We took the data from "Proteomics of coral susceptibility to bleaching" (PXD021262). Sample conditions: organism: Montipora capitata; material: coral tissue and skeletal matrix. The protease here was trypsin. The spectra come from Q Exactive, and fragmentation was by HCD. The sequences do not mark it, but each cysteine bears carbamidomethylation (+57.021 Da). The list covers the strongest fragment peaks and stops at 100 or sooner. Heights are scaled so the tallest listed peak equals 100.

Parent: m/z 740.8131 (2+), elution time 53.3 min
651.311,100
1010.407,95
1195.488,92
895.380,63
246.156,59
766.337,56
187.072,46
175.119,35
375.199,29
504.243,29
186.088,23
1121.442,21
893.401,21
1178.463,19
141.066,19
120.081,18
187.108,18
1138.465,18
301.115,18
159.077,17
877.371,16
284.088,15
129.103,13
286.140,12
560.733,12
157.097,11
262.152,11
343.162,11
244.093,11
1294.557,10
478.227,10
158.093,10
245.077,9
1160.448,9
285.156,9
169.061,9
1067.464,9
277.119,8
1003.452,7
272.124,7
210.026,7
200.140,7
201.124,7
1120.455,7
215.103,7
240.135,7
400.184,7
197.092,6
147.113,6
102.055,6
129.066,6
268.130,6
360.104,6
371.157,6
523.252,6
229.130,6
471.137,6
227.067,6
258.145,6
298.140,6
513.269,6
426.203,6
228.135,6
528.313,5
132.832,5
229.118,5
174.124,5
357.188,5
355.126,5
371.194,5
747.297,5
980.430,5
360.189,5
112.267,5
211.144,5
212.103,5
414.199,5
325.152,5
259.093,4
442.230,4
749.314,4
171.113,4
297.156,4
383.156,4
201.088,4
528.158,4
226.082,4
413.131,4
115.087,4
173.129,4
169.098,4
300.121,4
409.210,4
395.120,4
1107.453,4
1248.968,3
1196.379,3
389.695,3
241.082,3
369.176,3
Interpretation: ADVGQDEDFEEAR
Probability correct: 99%
Not ruled out: none found
PTMs: none | Calculated monoisotopic mass: 1479.6114 Da | Mass error: +0.2 ppm | Matched intensity: 75% | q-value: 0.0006 | Precursor neutral mass: 1479.612 Da | Specificity: one end was not made by the enzyme | Residues the ladder does not order: A1-D2
Ion assignments: {"y1 +R": 175.119, "y2 +A": 246.156, "y3 +E": 375.199, "y4 +E": 504.243, "y5 +F": 651.311, "y6 +D": 766.337, "y7 +E": 895.380, "y8 +D": 1010.407, "y9 +Q": 1138.465, "y10 +G": 1195.488, "y11 +V": 1294.557, "b2 +AD": 187.072, "b3 +V": 286.140, "b4 +G": 343.162, "y1-NH3": 158.093, "y2-NH3": 229.130, "y3-H2O": 357.188, "y6-NH3": 749.314, "y7-H2O": 877.371, "y9-H2O": 1120.455, "y9-NH3": 1121.442, "y9-H2O++": 560.733, "y10-NH3": 1178.463, "b2-H2O": 169.061, "b3-H2O": 268.130, "b4-H2O": 325.152, "a2": 159.077, "a3": 258.145, "internal VG-CO": 129.103, "internal VG": 157.097, "internal GQ": 186.088, "internal DV-CO": 187.108, "internal EA": 201.088, "internal DV": 215.103, "internal DE-H2O": 227.067, "internal EE-H2O": 241.082, "internal QD": 244.093, "internal DE": 245.077, "internal EE": 259.093, "internal DVG": 272.124, "internal FE": 277.119, "internal VGQ": 285.156, "internal GQD": 301.115, "internal DED": 360.104, "internal DVGQ": 400.184, "imm E": 102.055, "imm F": 120.081}